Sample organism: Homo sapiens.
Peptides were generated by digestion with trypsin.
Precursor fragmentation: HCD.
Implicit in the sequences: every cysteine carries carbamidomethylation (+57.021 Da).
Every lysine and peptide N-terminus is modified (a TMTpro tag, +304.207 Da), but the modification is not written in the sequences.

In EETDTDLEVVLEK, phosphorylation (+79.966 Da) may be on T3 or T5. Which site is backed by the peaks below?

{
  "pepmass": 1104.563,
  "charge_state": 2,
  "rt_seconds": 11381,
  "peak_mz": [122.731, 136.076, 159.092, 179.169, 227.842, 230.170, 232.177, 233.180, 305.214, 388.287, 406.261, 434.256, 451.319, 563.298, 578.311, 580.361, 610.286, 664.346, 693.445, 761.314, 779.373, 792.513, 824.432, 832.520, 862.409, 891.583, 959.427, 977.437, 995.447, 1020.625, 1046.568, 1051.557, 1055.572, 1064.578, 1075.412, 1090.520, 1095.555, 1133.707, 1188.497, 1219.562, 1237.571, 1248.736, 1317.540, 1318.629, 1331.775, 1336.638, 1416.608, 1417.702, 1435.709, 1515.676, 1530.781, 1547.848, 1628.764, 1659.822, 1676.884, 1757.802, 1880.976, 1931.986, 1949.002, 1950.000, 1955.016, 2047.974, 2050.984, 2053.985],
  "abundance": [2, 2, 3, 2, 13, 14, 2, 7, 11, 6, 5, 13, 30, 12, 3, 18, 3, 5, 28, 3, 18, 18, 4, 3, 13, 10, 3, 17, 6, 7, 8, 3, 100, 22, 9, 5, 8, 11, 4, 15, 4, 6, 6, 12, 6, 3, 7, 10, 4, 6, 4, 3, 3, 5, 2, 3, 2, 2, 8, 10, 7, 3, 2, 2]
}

b(3) at 664.346 and b(4) at 779.373 can be explained by T5 but not by T3. The site turns out to be T5: EETDT[Phospho]DLEVVLEK.

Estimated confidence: 0.99
Ion assignments: cleaved tag 305.214; a(1) 406.261; b(1) 434.256; y(1) 451.319; b(2) 563.298; y(2) 580.361; b(3) 664.346; y(3) 693.445; b(4) 779.373; y(4) 792.513; b(5)-H3PO4 862.409; y(5) 891.583; b(6)-H3PO4 977.437; y(6) 1020.625; precursor-H3PO4 2+ 1055.572; b(6) 1075.412; b(7)-H3PO4 1090.520; precursor-H2O 2+ 1095.555; y(7) 1133.707; b(7) 1188.497; b(8)-H3PO4 1219.562; y(8) 1248.736; b(8) 1317.540; b(9)-H3PO4 1318.629; y(9)-H3PO4 1331.775; b(9) 1416.608; b(10)-H3PO4 1417.702; b(10) 1515.676; b(11)-H3PO4 1530.781; y(11)-H3PO4 1547.848; b(11) 1628.764; b(12)-H3PO4 1659.822; y(12)-H3PO4 1676.884; b(12) 1757.802